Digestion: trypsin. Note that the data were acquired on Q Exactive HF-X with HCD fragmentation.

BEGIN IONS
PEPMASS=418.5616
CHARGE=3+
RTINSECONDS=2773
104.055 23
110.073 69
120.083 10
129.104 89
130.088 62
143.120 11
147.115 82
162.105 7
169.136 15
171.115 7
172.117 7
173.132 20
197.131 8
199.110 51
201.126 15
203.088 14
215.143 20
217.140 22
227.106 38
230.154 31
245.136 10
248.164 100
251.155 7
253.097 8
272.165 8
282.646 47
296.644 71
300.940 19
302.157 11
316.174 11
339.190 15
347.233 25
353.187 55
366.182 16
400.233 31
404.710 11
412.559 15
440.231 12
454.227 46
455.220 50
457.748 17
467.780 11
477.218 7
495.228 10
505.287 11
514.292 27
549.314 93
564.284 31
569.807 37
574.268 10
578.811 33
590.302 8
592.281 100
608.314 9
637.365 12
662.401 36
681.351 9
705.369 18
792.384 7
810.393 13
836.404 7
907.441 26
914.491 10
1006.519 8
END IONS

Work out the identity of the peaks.
| m/z | ion |
|---|---|
| 147.12 | y_1 +K |
| 248.16 | y_2 +T |
| 347.23 | y_3 +V |
| 549.31 | y_5 +MA |
| 662.40 | y_6 +L |
| 400.23 | y_7++ +H |
| 914.49 | y_8 +D |
| 457.75 | y_8++ |
| 514.29 | y_9++ +L |
| 578.81 | y_10++ +E |
| 227.11 | b_2 +PE |
| 455.22 | b_4 +LD |
| 592.28 | b_5 +H |
| 296.64 | b_5++ |
| 705.37 | b_6 +L |
| 353.19 | b_6++ |
| 836.40 | b_7 +M |
| 907.44 | b_8 +A |
| 454.23 | b_8++ |
| 1006.52 | b_9 +V |
| 129.10 | y_1-H2O |
| 130.09 | y_1-NH3 |
| 230.15 | y_2-H2O |
| 201.13 | y_4-NH3++ |
| 505.29 | y_9-H2O++ |
| 569.81 | y_10-H2O++ |
| 574.27 | b_5-H2O |
| 199.11 | a_2 |
| 564.28 | a_5 |
| 412.56 | parent-H2O+++ |
| 143.12 | internal AV-CO |
| 171.12 | internal AV |
| 203.09 | internal MA |
| 217.14 | internal LM-CO |
| 245.14 | internal LM |
| 251.16 | internal HL |
| 253.10 | internal DH |
| 272.17 | internal AVT |
| 302.16 | internal MAV |
| 316.17 | internal LMA |
| 366.18 | internal LDH |
| 495.23 | internal ELDH |
| 104.06 | immonium M |
| 110.07 | immonium H |

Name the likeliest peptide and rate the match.
PELDHLMAVTK, 99%

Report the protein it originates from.
Methionine aminopeptidase (map, A0A7Z8D0P1, Carnobacterium divergens), residues 117 to 127.

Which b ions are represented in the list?
b2, b4, b5, b6, b7, b8 and b9.

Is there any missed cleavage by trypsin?
No missed sites.

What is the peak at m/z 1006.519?
The signal at m/z 1006.519 is annotated b_9: the first 9 residues (PELDHLMAV), charge 1+.